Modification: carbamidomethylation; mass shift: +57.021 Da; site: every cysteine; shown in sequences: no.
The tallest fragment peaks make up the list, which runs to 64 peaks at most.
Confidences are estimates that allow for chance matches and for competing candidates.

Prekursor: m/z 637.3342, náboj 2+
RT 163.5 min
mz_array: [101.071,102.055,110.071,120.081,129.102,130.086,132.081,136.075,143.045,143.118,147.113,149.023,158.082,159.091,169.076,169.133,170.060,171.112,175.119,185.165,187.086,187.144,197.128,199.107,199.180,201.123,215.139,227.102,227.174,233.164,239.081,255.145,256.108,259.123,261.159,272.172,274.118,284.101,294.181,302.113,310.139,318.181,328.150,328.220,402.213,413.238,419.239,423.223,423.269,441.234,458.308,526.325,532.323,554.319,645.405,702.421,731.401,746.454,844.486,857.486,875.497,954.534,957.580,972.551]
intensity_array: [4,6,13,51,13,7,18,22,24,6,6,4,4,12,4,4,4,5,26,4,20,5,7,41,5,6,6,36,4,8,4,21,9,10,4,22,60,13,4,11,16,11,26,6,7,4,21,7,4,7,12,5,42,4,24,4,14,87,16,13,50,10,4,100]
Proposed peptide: DWPETILFPR
Probability: 98%
Mods: none
Mass error: +2.8 ppm
Bond coverage: 8 of 9
Residues the ladder does not order: D1-W2
Annotation: 102.055: E immonium, 120.081: F immonium, 159.091: W immonium, 175.119: y1, 187.144: TI-CO internal, 197.128: TI-H2O internal, 199.107: PE-CO internal, 199.180: IL-CO internal, 215.139: TI internal, 227.102: PE internal, 227.174: IL internal, 233.164: LF-CO internal, 255.145: y2-NH3, 261.159: LF internal, 272.172: y2, 274.118: a2, 284.101: b2-H2O, 302.113: b2, 310.139: PET-H2O internal, 328.150: PET internal, 328.220: TIL internal, 402.213: y3-NH3, 419.239: y3, 441.234: PETI internal, 532.323: y4, 554.319: PETIL internal, 645.405: y5, 746.454: y6, 857.486: y7-H2O, 875.497: y7, 954.534: y8-H2O, 972.551: y8

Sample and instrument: The specimen is from Schistosoma mansoni. Sample details: material: male head; time: adult, 45 days after mouse infection; sex: male. Proteins were digested with trypsin.